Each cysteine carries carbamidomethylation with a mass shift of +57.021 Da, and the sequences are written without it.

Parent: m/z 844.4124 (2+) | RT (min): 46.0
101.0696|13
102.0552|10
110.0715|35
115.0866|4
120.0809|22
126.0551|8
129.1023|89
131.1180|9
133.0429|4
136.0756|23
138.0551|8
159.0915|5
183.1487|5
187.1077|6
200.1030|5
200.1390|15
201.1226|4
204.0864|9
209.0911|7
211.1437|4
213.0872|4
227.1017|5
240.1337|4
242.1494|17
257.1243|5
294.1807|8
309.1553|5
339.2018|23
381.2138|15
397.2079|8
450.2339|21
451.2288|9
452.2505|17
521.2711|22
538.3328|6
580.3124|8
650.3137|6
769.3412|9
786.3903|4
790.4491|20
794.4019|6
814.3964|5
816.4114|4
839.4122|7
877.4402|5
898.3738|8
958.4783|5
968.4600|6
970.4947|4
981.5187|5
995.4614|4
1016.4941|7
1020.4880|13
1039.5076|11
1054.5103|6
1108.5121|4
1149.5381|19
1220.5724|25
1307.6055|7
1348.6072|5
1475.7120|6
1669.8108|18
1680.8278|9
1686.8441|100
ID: EPLQAEDDPLQAKAY - 99%
Modified residues: none | Formula: C74H114N18O27 | Precursor mass error: +0.1 ppm | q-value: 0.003 | Protein: Defensin-6 (DEFA6, Q01524) | Protein positions: 20-34 | Measured neutral mass: 1686.810 Da
Fragment assignments: imm(Q) = 101.0696, a1 = 102.0552, imm(Y) = 136.0756, b2-H2O = 209.0911, b2 = 227.1017, internal-PLQ = 339.2018, y3 = 381.2138, b4-H2O = 450.2339, y4 = 452.2505, b5-H2O = 521.2711, internal-PLQAK = 538.3328, y5 = 580.3124, b6-H2O = 650.3137, y7 = 790.4491, b8 = 898.3738, y9 = 1020.4880, b10 = 1108.5121, y10 = 1149.5381, y11 = 1220.5724, b12 = 1307.6055

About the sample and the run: The sample was taken from Homo sapiens. Sample conditions: material: jejunum biopsy tissue; extract: peptides, guanidine HCl homogenate, acetonitrile precipitation, HLB solid phase extraction, reduced and alkylated. Sample preparation did not include digestion with a protease. Acquired on Q Exactive.